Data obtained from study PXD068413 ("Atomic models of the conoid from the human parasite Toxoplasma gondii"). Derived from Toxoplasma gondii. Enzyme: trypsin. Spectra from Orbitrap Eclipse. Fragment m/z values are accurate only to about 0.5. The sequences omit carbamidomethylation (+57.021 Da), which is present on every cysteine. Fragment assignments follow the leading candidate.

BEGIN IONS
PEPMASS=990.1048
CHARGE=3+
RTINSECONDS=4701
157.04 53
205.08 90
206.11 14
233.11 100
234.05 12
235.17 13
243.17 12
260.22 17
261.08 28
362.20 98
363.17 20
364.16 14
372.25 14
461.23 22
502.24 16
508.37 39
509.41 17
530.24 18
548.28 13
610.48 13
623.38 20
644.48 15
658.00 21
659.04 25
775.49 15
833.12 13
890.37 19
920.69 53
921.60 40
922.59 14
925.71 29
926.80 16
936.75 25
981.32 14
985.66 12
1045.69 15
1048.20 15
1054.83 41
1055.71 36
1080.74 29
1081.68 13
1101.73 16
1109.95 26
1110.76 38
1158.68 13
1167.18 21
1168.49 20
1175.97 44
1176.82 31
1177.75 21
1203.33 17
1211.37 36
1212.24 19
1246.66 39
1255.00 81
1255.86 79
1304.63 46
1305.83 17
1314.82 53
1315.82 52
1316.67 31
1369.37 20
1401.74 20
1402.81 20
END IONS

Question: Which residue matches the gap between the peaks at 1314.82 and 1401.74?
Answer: The gap amounts to 86.92; the matching residue is serine (S) at residue mass 87.03.

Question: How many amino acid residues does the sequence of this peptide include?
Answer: 26 amino acid residues.

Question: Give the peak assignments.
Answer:
  260.22 y2
  508.37 y4
  623.38 y5
  920.69 y8
  1080.74 y9
  1314.82 y11
  658.00 y11^2+
  1401.74 y12
  890.37 y15^2+
  925.71 y16^2+
  1054.83 y18^2+
  1175.97 y20^2+
  1211.37 y21^2+
  1255.00 y22^2+
  233.11 b2
  362.20 b3
  461.23 b4
  548.28 b5
  1045.69 y18-H2O^2+
  530.24 b5-H2O
  205.08 a2
  363.17 b3 M+1
  509.41 y4 M+1
  1081.68 y9 M+1
  1315.82 y11 M+1

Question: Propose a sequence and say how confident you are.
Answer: TMEVSANQEEADDFSPHCPSIDTFLK
How sure: 99%